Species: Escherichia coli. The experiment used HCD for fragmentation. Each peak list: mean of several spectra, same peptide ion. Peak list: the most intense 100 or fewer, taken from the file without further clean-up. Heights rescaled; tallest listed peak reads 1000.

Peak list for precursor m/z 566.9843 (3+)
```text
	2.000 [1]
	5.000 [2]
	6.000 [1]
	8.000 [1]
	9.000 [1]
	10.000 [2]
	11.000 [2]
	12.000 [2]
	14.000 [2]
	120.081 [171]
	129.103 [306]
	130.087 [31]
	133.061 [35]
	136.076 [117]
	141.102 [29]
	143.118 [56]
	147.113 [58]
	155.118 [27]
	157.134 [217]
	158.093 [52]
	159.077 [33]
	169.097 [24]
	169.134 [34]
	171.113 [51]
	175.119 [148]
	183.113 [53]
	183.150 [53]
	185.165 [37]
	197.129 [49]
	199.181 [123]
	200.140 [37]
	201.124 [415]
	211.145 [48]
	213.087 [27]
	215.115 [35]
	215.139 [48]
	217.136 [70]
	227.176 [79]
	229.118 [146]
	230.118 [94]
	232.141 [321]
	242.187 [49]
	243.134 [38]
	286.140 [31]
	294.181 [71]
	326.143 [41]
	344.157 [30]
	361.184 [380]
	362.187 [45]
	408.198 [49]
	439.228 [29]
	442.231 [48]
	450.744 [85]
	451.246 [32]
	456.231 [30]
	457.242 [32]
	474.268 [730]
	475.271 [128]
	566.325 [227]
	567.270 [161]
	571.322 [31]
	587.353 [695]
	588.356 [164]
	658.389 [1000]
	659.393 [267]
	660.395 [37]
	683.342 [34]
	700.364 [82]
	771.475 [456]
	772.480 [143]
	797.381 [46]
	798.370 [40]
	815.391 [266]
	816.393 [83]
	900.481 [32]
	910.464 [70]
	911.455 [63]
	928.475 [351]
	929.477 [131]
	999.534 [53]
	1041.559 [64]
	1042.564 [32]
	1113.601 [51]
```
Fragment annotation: 175.119: y1, 232.141: y2, 361.184: y3, 474.268: y4, 587.353: y5, 294.181: y5 2+, 658.389: y6, 771.475: y7, 242.187: b2, 571.322: b6, 700.364: b7, 815.391: b8, 408.198: b8 2+, 928.475: b9, 1041.559: b10, 158.093: y1-NH3, 215.115: y2-NH3, 344.157: y3-NH3, 457.242: y4-NH3, 141.102: b3-H2O 2+, 683.342: b7-NH3, 797.381: b8-H2O, 798.370: b8-NH3, 910.464: b9-H2O, 911.455: b9-NH3, 456.231: b9-NH3 2+, 900.481: a9, 159.077: internal TG, 199.181: internal LL-CO, 201.124: internal N[+0.9840]L-CO, 215.139: internal LE-CO, 227.176: internal LL, 229.118: internal N[+0.9840]L, 243.134: internal LE, 362.187: y3 iso1, 475.271: y4 iso1, 588.356: y5 iso1, 659.393: y6 iso1, 660.395: y6 iso2, 772.480: y7 iso1, 816.393: b8 iso1, 929.477: b9 iso1, 1042.564: b10 iso1
Match: LKGNTGEN[+0.9840]LLALLEGR
How sure: probable
Close rivals: nothing close
Mods: deamidation on N8
Elemental formula: C73H127N21O25
Calculated mass: 1697.9312 Da
Matched intensity: 75%
Source protein: Small ribosomal subunit protein uS4 (rpsD, P0A7V8)
Protein's organism: Escherichia coli